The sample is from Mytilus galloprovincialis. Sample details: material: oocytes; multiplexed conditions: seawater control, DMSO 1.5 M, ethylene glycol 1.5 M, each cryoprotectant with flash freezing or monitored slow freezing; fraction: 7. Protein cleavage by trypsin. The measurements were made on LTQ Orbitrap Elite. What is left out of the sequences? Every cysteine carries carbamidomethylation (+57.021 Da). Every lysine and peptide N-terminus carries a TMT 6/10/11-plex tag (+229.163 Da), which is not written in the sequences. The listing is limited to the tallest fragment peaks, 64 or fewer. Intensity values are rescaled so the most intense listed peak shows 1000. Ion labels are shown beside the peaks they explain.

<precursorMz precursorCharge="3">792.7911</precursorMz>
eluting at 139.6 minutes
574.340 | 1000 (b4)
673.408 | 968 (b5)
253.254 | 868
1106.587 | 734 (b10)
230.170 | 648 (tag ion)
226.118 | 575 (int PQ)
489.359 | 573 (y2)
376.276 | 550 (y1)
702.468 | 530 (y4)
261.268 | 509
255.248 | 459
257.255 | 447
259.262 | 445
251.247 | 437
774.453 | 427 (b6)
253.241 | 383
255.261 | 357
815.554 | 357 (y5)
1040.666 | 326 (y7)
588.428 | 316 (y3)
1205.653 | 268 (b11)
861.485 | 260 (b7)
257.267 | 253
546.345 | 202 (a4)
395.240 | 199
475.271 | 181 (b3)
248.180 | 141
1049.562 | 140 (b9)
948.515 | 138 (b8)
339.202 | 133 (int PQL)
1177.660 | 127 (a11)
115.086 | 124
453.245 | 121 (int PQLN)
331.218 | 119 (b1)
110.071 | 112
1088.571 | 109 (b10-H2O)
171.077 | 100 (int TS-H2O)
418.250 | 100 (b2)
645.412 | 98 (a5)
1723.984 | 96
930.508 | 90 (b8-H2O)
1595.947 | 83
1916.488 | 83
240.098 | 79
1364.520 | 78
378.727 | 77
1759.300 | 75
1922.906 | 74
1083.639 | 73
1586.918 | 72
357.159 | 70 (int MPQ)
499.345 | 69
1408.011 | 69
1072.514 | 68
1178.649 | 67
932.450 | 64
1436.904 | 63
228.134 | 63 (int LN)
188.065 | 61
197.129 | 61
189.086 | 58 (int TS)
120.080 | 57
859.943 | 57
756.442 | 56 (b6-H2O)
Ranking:
* TSGVVTSSTGVMPQLNVIK (99%)
Modifications: only the fixed ones
Chemical formula: C98[13C]8H184N24[15N]2O32S
Calculated monoisotopic mass: 2375.3500 Da
Intensity explained: 60%
Backbone bonds with an ion: 17 of 18
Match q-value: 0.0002
Source protein: DNA replication licensing factor MCM2 (MGAL_10B053818, A0A8B6EC17)
Location: 296-314
Protein's organism: Mytilus galloprovincialis
Stretches of unproven order: P13-Q14